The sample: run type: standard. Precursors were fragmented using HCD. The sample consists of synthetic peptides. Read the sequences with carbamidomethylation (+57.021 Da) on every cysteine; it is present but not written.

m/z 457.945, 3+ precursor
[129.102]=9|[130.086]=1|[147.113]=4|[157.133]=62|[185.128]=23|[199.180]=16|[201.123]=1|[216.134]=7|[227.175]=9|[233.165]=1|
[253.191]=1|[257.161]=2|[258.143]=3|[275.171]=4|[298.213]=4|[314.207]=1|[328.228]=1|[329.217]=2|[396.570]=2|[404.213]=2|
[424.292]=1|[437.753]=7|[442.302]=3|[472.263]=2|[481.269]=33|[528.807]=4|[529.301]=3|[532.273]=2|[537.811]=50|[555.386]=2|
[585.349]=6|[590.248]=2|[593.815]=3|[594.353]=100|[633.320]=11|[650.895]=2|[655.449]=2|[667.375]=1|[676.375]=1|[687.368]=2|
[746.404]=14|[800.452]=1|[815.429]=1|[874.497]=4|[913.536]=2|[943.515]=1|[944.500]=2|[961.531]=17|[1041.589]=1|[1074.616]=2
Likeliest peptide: AIILSKLTQEQK (99%)
Chemical formula: C61H110N16O19
Calculated monoisotopic mass: 1370.8133 Da
Intensity explained: 94%
Cleavages seen: 11 of 11
Neutral mass: 1370.813 Da
Residues the ladder does not order: none
Peak identities: 129.102 [y1-18], 130.086 [y1-17], 147.113 [y1], 157.133 [a2], 185.128 [b2], 199.180 [internal II-28], 201.123 [internal LS], 216.134 [internal SK], 227.175 [internal II], 257.161 [y2-18], 258.143 [y2-17], 275.171 [y2], 298.213 [b3], 314.207 [internal ILS], 329.217 [internal LSK], 396.570 [y10(3+)], 404.213 [y3], 437.753 [y7(2+)], 442.302 [internal ILSK], 472.263 [y8-18(2+)], 481.269 [y8(2+)], 528.807 [y9-18(2+)], 529.301 [y9-17(2+)], 532.273 [y4], 537.811 [y9(2+)], 585.349 [y10-18(2+)], 594.353 [y10(2+)], 633.320 [y5], 650.895 [y11(2+)], 746.404 [y6], 874.497 [y7], 943.515 [y8-18], 944.500 [y8-17], 961.531 [y8], 1074.616 [y9]